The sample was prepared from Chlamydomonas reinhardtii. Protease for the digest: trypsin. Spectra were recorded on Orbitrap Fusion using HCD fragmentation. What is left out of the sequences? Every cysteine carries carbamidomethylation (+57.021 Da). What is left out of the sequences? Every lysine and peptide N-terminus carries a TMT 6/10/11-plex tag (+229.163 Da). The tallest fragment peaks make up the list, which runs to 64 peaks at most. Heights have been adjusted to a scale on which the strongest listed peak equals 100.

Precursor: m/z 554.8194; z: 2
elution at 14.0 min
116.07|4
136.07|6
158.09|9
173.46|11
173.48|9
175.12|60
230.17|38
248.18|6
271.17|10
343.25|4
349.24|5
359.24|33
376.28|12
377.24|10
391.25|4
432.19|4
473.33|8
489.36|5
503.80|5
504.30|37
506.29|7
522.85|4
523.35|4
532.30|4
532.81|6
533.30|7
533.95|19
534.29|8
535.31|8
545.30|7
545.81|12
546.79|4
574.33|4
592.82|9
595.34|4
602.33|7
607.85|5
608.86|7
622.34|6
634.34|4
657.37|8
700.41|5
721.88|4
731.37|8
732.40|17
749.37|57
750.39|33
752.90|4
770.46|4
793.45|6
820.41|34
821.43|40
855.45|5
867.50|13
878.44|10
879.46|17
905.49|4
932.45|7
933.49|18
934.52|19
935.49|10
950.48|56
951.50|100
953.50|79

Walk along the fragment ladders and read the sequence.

The precursor is at m/z 554.8194, its charge is 2+, and its neutral mass is 1107.624 Da.

y ladder, read from the C-terminal end, beginning with water plus a proton (19.018):
y1 175.12: +156.10 = R
y3 359.24: +184.12 = a mass that would fit A + L/I
y5 574.33: +215.09 = a mass that would fit N + T, or Q + S
y7 732.40: +158.07 = a mass that would fit A + S, or G + T
Last y -> MH+ (whole peptide): 376.23 = F with the terminal +229.16

The b ions, taken from the N-terminus, build up from a proton (1.007):
b1 377.24: +376.23 = F with the terminal +229.16
b3 535.31: +158.07 = a mass that would fit A + S, or G + T
b4 622.34: +87.03 = S
b5 750.39: +128.05 = Q
b6 821.43: +71.04 = A
b7 934.52: +113.09 = L/I
(MH+ - H2O) less the final b ion: 156.10 = R

These steps get as far as F[gap 158.07]SQALR, leaving the gaps open. L stands for leucine or isoleucine, which have the same mass.

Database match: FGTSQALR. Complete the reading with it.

GT accounts for the 158.07 gap (calc. 158.069).
Total: 1107.624 Da calculated, 1107.624 Da from the precursor.

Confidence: 0.95
Fragment assignments: 175.12 is y1 +R; 359.24 is y3 +AL; 574.33 is y5 +SQ; 732.40 is y7 +GT; 377.24 is b1 +F; 535.31 is b3 +GT; 622.34 is b4 +S; 750.39 is b5 +Q; 821.43 is b6 +A; 934.52 is b7 +L; 158.09 is y1-NH3; 271.17 is y2-NH3; 657.37 is y6-H2O; 349.24 is a1; 545.81 is p-H2O^2; 230.17 is whole tag